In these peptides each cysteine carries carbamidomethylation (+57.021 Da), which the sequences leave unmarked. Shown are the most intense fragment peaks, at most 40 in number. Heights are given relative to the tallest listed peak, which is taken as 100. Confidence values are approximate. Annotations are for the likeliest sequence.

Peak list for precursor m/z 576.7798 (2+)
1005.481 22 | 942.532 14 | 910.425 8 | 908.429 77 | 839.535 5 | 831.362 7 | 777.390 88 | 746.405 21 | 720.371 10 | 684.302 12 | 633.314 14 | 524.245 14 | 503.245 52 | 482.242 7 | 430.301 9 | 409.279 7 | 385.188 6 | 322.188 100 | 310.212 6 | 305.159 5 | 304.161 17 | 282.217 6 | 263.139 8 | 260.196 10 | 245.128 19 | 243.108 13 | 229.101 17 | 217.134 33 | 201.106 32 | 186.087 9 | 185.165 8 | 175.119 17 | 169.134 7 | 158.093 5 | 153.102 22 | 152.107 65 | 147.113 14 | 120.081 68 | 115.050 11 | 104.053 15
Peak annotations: 104.053 is Imm-M; 120.081 is Imm-F; 158.093 is y1-NH3; 175.119 is y1; 201.106 is int. PM-CO; 217.134 is a2; 229.101 is int. PM; 245.128 is b2; 305.159 is y2-NH3; 322.188 is y2; 385.188 is int. MGK[+68.0262]; 482.242 is int. PMGK[+68.0262]; 503.245 is y8 2+; 524.245 is y4; 684.302 is int. PMGK[+68.0262]SD; 720.371 is y5; 777.390 is y6; 908.429 is y7; 1005.481 is y8
Candidate: FPMGK[+68.0262]SDFR, firm
Mods: crotonylation on K5; Molecular formula: C53H77N13O14S; Calculated monoisotopic mass: 1151.5434 Da; Precursor error: +1.5 ppm; Cleavages seen: 7 of 8; From protein: Glycerophosphodiester phosphodiesterase, periplasmic (glpQ, P09394); Taxon: Escherichia coli

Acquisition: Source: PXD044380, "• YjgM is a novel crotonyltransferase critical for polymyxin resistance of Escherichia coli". The biological source of the sample is Escherichia coli. The study asks whether lysine crotonylation occurs in Escherichia coli and how the crotonyltransferase YjgM affects polymyxin resistance through crotonylation of PmrA. Crotonylated peptides were enriched from whole-cell protein digests and analysed by LC-MS/MS. Only one wild-type run is deposited here. Experimental condition: material: whole-cell protein; genotype: wild type; extract: crotonyl-lysine peptide enrichment. For digestion, trypsin was used. Recorded with HCD fragmentation (instrument: Q Exactive).